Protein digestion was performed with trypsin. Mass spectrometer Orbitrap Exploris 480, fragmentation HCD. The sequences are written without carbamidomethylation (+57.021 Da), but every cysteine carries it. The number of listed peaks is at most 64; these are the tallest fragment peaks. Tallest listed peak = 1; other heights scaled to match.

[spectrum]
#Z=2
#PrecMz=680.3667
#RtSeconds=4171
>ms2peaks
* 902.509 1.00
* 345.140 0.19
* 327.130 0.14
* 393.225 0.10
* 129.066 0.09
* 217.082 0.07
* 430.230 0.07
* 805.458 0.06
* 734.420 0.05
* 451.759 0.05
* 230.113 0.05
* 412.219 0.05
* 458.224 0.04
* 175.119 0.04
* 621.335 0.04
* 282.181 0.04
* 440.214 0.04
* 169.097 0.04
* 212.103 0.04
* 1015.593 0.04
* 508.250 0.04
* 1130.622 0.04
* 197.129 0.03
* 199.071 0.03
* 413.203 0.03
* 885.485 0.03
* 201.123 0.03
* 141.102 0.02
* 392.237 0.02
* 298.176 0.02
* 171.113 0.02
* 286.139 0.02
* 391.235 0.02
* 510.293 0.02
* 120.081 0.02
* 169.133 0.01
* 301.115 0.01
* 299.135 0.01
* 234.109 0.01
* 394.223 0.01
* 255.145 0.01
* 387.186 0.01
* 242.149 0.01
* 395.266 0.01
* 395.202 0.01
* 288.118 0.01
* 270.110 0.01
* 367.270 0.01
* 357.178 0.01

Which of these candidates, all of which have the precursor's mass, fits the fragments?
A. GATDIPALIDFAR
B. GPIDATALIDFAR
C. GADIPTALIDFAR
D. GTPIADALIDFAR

Selected: A, GATDIPALIDFAR. Matching b and y ions: 14 for A, 6 for B, 8 for C and 6 for D.

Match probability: 99%
Annotation: y1 = 175.119; y3 = 393.225; y4 = 508.250; y5 = 621.335; y6 = 734.420; y7 = 805.458; y8 = 902.509; y8++ = 451.759; y9 = 1015.593; y10 = 1130.622; b2 = 129.066; b3 = 230.113; b4 = 345.140; b5 = 458.224; y7-H2O++ = 394.223; y8-NH3 = 885.485; b3-H2O = 212.103; b4-H2O = 327.130; b5-H2O = 440.214; a5 = 430.230; internal PA-CO = 141.102; internal PA = 169.097; internal TD-H2O = 199.071; internal TD = 217.082; internal ATD-H2O = 270.110; internal IPA = 282.181; internal ATD = 288.118; internal IPAL = 395.266; internal PALID = 510.293; imm. F = 120.081